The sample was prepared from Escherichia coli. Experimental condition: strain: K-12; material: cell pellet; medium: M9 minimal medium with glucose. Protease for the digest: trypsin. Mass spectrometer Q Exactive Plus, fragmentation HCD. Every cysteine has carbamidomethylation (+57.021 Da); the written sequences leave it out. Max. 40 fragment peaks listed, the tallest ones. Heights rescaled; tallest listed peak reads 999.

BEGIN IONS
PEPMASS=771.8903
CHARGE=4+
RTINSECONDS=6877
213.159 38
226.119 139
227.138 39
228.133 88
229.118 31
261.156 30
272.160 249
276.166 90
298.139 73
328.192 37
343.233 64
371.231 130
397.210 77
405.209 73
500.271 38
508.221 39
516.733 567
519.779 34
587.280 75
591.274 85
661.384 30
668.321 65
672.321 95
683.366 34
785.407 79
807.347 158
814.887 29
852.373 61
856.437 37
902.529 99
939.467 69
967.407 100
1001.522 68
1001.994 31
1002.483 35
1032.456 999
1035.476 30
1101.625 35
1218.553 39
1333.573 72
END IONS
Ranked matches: {"SALVEN[+0.9840]GIATVQAGAGVVLDSVPQSEADETR": "high"}
Modifications: deamidation on N6
Elemental formula: C129H214N36O51
Monoisotopic mass: 3083.5259 Da
Precursor mass error: +2.0 ppm
Explained intensity: 76%
Measured neutral mass: 3083.532 Da
Fragment annotation: 276.166 is y2; 405.209 is y3; 591.274 is y5; 807.347 is y7; 1032.456 is y9; 516.733 is y9^2+; 1218.553 is y11; 1333.573 is y12; 272.160 is b3; 371.231 is b4; 500.271 is b5; 672.321 is b7; 785.407 is b8; 856.437 is b9; 508.221 is y9-NH3^2+; 939.467 is b10-H2O; 343.233 is a4; 213.159 is internal LV; 226.119 is internal PQ; 228.133 is internal VQ; 229.118 is internal VE